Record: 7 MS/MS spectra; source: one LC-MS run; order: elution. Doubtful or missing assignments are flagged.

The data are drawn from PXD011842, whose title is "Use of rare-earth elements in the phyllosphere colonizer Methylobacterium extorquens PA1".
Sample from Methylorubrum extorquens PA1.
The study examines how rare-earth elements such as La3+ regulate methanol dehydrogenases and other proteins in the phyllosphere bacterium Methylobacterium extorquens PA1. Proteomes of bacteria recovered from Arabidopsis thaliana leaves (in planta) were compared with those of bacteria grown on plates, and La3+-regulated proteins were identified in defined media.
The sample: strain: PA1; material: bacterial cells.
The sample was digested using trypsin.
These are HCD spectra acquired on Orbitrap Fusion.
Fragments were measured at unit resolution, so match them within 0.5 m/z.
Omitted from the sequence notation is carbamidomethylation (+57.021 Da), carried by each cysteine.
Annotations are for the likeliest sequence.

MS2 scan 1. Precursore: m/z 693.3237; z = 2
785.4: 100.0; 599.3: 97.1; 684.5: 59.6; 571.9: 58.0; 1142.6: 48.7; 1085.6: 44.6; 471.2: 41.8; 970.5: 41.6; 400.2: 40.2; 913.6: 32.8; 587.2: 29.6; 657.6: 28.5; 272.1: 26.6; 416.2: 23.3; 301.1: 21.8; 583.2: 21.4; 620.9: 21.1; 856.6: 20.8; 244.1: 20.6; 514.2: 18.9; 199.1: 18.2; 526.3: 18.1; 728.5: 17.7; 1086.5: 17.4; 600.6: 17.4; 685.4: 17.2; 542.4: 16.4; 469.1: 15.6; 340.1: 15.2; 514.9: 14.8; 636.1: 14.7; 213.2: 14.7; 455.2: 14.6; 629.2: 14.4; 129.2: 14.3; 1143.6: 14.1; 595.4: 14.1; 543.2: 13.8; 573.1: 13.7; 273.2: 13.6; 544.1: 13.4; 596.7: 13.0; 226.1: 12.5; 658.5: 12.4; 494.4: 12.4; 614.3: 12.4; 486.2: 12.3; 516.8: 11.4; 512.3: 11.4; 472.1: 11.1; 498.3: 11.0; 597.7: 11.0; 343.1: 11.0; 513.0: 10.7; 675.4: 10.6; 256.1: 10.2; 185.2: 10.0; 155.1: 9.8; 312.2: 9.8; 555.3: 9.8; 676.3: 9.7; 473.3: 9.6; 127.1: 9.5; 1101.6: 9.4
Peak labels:
ion	m/z
b2-H2O	127.1
b3-H2O	226.1
b3	244.1
y2	272.1
b4	301.1
y3	343.1
y4	400.2
b5	416.2
b6-H2O	455.2
y5	471.2
y5 13C	472.1
b7-H2O	512.3
y6	542.4
y14^2	571.9
b8-H2O	583.2
y7	599.3
precursor-H2O^2	684.5
y8	728.5
y9	785.4
y10	856.6
y11	913.6
y12	970.5
y13	1085.6
y13 13C	1086.5
y14	1142.6
y14 13C	1143.6
Proposed sequence: SGVGN[Deamidated]GGAGEGAAGARP
Match confidence: 0.99
Chemical formula: C54H88N20O23 | Explained intensity: 61% | Backbone bonds with an ion: 13 of 16 | Order not fixed by the main ion series: S1-V3, R16-P17

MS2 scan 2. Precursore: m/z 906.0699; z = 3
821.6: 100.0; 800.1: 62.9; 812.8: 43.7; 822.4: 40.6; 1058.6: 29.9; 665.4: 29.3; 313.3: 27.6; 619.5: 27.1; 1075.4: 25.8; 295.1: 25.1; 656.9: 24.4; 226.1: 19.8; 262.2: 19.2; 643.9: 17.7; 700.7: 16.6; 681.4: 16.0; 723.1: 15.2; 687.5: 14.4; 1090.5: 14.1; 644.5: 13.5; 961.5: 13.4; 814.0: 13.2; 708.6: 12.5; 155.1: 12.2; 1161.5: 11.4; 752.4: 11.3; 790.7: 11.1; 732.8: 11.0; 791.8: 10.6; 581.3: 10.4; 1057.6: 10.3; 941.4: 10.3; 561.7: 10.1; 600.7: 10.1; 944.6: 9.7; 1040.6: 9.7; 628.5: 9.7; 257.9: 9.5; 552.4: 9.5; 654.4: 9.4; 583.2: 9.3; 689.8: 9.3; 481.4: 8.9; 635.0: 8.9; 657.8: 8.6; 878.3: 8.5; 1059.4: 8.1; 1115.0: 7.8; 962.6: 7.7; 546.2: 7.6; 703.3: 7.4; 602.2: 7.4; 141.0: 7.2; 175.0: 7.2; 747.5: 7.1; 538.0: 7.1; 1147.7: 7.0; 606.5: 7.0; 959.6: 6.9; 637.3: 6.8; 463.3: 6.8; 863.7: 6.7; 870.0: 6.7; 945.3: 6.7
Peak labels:
ion	m/z
y1	175.0
y2	262.2
y8^2	481.4
y10^2 or y17^3	581.3
y5-NH3	602.2
y12^2	665.4
y16-H2O^2 or y16-NH3^2	812.8
y16^2	821.6
y27^3	863.7
b21^2	878.3
y8	961.5
y8 13C	962.6
b24-H2O^2	1040.6
b13	1075.4
y9	1090.5
y10	1161.5
Proposed sequence: AGEMGGGSGNTGVPGASPAAEGNK[Carbamyl]NQDSR
Match confidence: 0.40
Also possible: another sequence or form, 0.60

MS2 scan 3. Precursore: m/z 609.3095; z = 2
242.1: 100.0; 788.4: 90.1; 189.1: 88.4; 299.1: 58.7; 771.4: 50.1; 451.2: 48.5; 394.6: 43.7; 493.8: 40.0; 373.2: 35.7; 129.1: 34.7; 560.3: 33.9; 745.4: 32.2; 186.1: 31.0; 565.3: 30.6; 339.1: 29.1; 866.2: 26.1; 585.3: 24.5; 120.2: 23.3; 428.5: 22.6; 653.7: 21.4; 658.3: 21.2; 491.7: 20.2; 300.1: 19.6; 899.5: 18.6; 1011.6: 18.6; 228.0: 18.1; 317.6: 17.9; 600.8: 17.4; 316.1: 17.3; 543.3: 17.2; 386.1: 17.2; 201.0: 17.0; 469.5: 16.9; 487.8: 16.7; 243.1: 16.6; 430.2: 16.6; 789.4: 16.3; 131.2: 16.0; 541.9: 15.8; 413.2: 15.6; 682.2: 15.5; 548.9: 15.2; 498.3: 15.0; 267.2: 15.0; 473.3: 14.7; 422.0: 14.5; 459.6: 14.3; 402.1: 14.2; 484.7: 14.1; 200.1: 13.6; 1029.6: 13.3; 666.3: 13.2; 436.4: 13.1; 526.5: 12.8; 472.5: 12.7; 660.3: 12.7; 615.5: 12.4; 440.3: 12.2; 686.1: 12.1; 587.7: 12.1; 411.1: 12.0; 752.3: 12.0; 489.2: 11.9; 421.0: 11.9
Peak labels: no ion series assigned
Proposed sequence: unassigned

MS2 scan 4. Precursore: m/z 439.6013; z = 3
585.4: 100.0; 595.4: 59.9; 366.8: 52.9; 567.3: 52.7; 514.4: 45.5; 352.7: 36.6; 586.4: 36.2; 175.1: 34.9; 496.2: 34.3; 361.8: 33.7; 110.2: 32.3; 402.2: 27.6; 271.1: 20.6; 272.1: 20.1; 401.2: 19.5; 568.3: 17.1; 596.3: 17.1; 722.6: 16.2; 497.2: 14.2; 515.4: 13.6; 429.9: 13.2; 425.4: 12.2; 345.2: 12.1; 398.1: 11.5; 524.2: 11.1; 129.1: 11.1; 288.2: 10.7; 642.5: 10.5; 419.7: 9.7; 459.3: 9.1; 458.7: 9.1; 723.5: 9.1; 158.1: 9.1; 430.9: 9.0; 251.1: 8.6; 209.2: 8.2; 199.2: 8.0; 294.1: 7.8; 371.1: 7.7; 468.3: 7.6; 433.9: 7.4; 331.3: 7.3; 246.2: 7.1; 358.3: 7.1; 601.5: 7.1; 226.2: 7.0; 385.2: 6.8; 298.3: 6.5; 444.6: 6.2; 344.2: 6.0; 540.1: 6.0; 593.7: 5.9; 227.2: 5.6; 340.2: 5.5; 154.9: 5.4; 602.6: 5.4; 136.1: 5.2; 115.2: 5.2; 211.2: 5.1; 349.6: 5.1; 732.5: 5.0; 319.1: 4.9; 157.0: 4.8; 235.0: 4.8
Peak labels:
ion	m/z
H immonium	110.2
b2^2	136.1
y1-NH3	158.1
y1	175.1
b2	271.1
y2	288.2
b5^2	298.3
a3	340.2
y6^2	361.8
b6^2	366.8
y3	401.2
b7^2	402.2
b8^2	458.7
b4	496.2
b4 13C	497.2
y4	514.4
y9^2	524.2
y5	585.4
y5 13C	586.4
b5	595.4
b5 13C	596.3
y6	722.6
y6 13C	723.5
b6	732.5
Proposed sequence: [Carbamyl]-ARPQVHALLLR
Match confidence: 0.70
Also possible: another sequence or form, 0.30

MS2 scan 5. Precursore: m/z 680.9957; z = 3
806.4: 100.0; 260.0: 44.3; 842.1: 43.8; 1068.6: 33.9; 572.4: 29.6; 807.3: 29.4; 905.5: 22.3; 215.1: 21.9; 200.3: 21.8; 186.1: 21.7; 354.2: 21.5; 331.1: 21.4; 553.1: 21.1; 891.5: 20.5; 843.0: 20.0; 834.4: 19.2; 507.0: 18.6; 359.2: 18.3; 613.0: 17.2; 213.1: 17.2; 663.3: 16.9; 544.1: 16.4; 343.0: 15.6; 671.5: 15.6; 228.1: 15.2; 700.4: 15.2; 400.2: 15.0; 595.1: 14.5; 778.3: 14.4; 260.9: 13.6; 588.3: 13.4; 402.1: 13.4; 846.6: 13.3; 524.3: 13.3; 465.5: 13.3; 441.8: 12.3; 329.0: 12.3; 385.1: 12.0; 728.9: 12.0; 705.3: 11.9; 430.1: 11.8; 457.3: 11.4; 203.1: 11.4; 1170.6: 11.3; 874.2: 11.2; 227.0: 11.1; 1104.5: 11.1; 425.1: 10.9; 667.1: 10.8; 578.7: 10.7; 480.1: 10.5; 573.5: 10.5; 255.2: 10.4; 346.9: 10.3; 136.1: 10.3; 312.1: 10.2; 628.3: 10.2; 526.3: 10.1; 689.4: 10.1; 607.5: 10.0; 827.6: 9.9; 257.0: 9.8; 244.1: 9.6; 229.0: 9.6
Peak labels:
ion	m/z
Y immonium	136.1
y2	244.1
b3	260.0
b4	359.2
y3	400.2
b5	430.1
y4	457.3
y5	572.4
y5 13C	573.5
y6	671.5
y12^2	700.4
y14^2	806.4
y7	834.4
y15^2	842.1
y16^2	891.5
y8	905.5
y9	1068.6
Proposed sequence: AGMVAPDETTYAYVN[Deamidated]GRPK
Match confidence: 0.98
Chemical formula: C89H137N23O30S | Explained intensity: 39% | Backbone bonds with an ion: 12 of 18 | Order not fixed by the main ion series: A1-M3, P6-D7, E8-T10, P18-K19

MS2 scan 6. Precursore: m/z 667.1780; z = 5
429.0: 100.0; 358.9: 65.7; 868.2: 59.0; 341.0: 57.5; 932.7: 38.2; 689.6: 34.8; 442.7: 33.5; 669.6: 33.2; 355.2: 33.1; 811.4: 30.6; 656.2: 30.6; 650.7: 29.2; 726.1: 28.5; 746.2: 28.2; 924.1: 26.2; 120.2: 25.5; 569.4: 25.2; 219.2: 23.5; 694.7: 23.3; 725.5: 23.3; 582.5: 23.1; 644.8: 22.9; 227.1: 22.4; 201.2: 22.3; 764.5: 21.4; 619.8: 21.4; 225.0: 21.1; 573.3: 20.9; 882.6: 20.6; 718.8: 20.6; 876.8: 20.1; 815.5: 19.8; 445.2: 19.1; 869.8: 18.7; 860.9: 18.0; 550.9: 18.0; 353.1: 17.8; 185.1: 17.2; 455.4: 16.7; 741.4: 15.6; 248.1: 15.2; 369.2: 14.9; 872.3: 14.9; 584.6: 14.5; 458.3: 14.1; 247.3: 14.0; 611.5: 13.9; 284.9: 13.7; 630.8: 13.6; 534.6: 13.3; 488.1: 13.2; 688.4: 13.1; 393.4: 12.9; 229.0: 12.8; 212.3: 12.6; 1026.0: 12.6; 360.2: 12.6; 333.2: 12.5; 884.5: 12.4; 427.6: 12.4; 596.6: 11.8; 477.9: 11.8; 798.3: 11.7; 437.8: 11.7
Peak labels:
ion	m/z
a2	219.2
b2	247.3
b3	360.2
b8^2	429.0
b6	688.4
y16^2	811.4
y8	815.5
y17^2	868.2
b17^2	884.5
y18^2	932.7
Proposed sequence: FVITNIPAALVQTVENGQVVTLHAAGVGKIDR picked at isotope +1
Match confidence: 0.55
Also possible: another sequence or form, 0.45

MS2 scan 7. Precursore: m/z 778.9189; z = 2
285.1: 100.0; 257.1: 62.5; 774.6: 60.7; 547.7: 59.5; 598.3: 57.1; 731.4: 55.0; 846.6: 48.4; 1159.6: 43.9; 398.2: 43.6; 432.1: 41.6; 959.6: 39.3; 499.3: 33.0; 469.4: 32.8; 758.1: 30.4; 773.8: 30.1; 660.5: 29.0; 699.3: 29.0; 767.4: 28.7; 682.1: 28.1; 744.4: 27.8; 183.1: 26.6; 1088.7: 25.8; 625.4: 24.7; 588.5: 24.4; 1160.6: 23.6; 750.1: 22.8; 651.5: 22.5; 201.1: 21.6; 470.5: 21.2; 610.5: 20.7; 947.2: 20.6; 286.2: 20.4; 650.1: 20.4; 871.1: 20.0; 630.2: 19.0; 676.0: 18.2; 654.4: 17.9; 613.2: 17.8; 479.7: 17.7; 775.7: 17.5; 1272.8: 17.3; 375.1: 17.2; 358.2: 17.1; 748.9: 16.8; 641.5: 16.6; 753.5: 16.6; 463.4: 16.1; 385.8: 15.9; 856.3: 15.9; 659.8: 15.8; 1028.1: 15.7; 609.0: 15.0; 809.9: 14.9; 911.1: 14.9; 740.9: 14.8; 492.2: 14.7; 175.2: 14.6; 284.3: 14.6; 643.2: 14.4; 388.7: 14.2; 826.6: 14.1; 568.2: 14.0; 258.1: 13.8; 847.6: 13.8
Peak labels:
ion	m/z
y1	175.2
a3	257.1
b3	285.1
y3-NH3	358.2
y3	375.1
b4	398.2
y4	432.1
b5	469.4
b6	598.3
y6	660.5
y7	731.4
b8	826.6
y8	846.6
y8 13C	847.6
y9	959.6
y10	1088.7
y11	1159.6
y11 13C	1160.6
y12	1272.8
Proposed sequence: [Carbamyl]-AGILAELDAIDGTVR
Match confidence: 0.90
Chemical formula: C66H113N19O24 | Explained intensity: 42% | Backbone bonds with an ion: 10 of 14 | Order not fixed by the main ion series: A1-I3, I10-D11, T13-V14